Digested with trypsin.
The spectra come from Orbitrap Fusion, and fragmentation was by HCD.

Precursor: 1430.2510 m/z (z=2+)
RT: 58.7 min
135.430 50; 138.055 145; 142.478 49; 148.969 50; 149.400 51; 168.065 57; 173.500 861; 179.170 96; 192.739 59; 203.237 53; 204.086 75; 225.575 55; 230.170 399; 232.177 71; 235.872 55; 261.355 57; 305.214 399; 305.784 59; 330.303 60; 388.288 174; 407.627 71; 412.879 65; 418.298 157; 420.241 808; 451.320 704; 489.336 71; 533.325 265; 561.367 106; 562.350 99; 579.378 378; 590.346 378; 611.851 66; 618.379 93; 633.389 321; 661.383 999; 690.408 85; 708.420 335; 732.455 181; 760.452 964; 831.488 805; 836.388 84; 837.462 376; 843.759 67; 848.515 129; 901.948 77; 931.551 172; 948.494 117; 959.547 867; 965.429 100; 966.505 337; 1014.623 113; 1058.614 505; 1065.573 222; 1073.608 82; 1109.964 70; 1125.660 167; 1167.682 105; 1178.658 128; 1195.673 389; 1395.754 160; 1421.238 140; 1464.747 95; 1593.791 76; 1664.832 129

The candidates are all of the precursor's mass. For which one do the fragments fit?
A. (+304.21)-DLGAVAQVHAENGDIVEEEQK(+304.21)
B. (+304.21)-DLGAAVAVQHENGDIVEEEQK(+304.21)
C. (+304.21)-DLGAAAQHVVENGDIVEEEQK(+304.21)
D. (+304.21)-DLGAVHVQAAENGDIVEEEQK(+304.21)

A, that is, (+304.21)-DLGAVAQVHAENGDIVEEEQK(+304.21).

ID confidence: 0.99
Matched peaks: 305.214 [whole tag] | 420.241 [b1] | 451.320 [y1] | 533.325 [b2] | 561.367 [y2-H2O] | 562.350 [a3] | 579.378 [y2] | 590.346 [b3] | 633.389 [a4] | 661.383 [b4] | 690.408 [y3-H2O] | 708.420 [y3] | 732.455 [a5] | 760.452 [b5] | 831.488 [b6] | 837.462 [y4] | 931.551 [a7] | 948.494 [y5-H2O] | 959.547 [b7] | 966.505 [y5] | 1058.614 [b8] | 1065.573 [y6] | 1167.682 [a9] | 1178.658 [y7] | 1195.673 [b9] | 1395.754 [b11] | 1421.238 [p-H2O(2+)] | 1464.747 [y10] | 1593.791 [y11] | 1664.832 [y12]